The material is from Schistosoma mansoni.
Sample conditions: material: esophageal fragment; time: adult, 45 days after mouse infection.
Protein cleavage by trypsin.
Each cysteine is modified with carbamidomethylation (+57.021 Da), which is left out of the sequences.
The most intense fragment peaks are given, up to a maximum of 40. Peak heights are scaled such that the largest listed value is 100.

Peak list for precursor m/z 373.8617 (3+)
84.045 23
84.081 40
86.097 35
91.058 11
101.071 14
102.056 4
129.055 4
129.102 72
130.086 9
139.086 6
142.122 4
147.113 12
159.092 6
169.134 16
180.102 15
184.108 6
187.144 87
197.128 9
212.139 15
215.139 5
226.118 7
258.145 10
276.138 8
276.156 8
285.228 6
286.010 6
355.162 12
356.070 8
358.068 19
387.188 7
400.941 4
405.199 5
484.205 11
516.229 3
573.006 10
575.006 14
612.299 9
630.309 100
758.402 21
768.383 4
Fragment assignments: 147.113 -> y_1; 276.156 -> y_2; 405.199 -> y_3; 630.309 -> y_5; 758.402 -> y_6; 215.139 -> b_2; 129.102 -> y_1-18; 130.086 -> y_1-17; 258.145 -> y_2-18; 387.188 -> y_3-18; 516.229 -> y_4-17; 612.299 -> y_5-18; 197.128 -> b_2-18; 187.144 -> a_2; 226.118 -> internal PQ; 276.138 -> internal M[Oxidation]K; 355.162 -> internal PQE; 484.205 -> internal PQEE; 84.045 -> immonium E-18; 84.081 -> immonium K-17; 86.097 -> immonium L/I; 101.071 -> immonium Q; 102.056 -> immonium E
Best candidate: TLM[Oxidation]KPQEEK
How sure: 99%
Mods: oxidation on M3; Chemical formula: C47H82N12O17S; Theoretical neutral mass: 1118.5642 Da; Precursor error: -0.8 ppm; Intensity explained: 77%; Cleavages seen: 6 of 8; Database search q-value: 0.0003; Neutral mass: 1118.563 Da; Order not fixed by the main ion series: T1-L2, P5-Q6